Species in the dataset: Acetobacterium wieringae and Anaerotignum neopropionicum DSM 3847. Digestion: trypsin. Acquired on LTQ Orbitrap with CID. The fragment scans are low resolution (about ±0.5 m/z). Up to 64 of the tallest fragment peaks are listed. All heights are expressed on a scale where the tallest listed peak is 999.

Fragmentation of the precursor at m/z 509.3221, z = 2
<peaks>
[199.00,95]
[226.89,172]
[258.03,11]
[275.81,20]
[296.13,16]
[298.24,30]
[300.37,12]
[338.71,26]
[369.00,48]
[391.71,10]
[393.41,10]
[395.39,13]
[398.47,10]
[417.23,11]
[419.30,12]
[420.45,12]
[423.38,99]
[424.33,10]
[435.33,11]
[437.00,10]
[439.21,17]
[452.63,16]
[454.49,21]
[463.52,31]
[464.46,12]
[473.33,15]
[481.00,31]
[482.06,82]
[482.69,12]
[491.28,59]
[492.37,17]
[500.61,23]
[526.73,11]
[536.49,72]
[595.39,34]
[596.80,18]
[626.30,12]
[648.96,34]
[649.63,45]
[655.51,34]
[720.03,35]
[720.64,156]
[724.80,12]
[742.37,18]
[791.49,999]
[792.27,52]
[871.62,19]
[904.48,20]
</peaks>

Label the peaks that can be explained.
ion	m/z
y3 +FEK	423.38
y6 +AIL	720.64
y7 +A	791.49
y8 +L	904.48
b2 +IL	226.89
b3 +A	298.24
b5 +AI	482.06
b6 +L	595.39
a2	199.00
y3+i	424.33

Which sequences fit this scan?
1) ILAAILFEK, 99%

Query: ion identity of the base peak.
The ion at m/z 791.49 is y7, corresponding to the last 7 residues (AAILFEK), charge 1+.

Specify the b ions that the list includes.
b2, b3, b5 and b6.

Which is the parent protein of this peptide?
fructose-bisphosphate aldolase (LNN31_18115, A0ABY6HDV0, Acetobacterium wieringae), residues 68 to 76 (other genes whose proteins hold it: 2).

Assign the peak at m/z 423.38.
The identity of the m/z 423.38 peak is y3: the last 3 residues (FEK), charge 1+.